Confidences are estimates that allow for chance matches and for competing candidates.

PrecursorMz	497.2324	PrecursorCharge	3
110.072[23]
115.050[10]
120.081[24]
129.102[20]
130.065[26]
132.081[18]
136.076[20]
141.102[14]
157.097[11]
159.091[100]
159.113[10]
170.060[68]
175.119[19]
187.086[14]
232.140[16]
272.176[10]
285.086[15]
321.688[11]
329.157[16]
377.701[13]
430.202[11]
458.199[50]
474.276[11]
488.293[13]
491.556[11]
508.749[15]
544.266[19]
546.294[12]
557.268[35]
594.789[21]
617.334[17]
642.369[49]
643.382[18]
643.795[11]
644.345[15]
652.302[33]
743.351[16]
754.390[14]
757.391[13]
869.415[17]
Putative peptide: WDTAFDHEK[GG]AR
Probability correct: 0.99
PTMs: a diglycine remnant of ubiquitin on K9 | Molecular formula: C65H92N20O21 | Calculated mass: 1488.6746 Da | Matched intensity: 41% | Bonds covered: 9 of 10 | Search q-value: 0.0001 | Source protein: DNA mismatch repair protein Msh6 (Msh6, P54276) | Organism: Mus musculus | Precursor neutral mass: 1488.675 Da
Peak labels:
immonium W: 159.09
y10^2: 652.30
immonium F: 120.08
immonium H: 110.07
y9^2: 594.79
y8^2: 544.27
y1: 175.12
y6: 869.42
y4: 617.33
y7^2: 508.75
y5: 754.39
y5^2: 377.70
y3: 488.29
parent-17^3: 491.56
y10-17^2: 643.80

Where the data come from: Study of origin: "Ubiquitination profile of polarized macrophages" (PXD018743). The sample was prepared from Mus musculus. Conditions of this sample: material: macrophages; treatment: vehicle (PBS); extract: K-ε-GG ubiquitin remnant peptide enrichment. The protease used was trypsin. Recorded with HCD fragmentation (instrument: Q Exactive).